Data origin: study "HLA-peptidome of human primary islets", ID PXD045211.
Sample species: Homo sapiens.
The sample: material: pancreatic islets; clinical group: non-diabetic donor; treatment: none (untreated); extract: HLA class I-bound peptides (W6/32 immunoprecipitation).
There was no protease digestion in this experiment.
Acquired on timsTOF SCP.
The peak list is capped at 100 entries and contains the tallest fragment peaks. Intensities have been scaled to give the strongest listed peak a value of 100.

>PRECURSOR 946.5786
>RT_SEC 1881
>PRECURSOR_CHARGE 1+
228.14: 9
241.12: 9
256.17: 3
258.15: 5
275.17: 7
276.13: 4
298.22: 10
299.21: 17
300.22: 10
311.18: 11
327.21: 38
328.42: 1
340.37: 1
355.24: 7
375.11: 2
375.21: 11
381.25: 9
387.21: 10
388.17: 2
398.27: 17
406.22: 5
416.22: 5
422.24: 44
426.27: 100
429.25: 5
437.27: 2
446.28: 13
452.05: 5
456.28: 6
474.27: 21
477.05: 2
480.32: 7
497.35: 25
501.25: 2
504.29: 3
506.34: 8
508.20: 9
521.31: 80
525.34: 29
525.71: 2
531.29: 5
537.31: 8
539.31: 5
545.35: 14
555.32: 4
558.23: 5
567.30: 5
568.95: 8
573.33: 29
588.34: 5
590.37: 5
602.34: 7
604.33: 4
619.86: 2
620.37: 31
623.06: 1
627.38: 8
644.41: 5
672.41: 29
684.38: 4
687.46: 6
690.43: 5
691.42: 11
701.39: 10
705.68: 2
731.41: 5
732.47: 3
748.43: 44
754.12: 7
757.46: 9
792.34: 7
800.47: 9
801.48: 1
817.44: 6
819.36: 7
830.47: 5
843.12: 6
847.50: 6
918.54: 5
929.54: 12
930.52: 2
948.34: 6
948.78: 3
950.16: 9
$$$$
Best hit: VVGAVVFQK
Confidence in the match: 99%
Formula: C45H75N11O11
Monoisotopic mass: 945.5648 Da
Precursor mass error: +6.9 ppm
Matched intensity: 61%
Cleavages seen: 8 of 8
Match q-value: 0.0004
Stretches of unproven order: none
Ions assigned:
mz,ion
275.17,y2
422.24,y3
521.31,y4
620.37,y5
691.42,y6
748.43,y7
847.50,y8
256.17,b3
327.21,b4
426.27,b5
525.34,b6
672.41,b7
800.47,b8
504.29,y4-NH3
731.41,y7-NH3
830.47,y8-NH3
299.21,a4
398.27,a5
497.35,a6
644.41,a7
929.54,prec-NH3
228.14,int VGA
276.13,int FQ
375.21,int VFQ
474.27,int VVFQ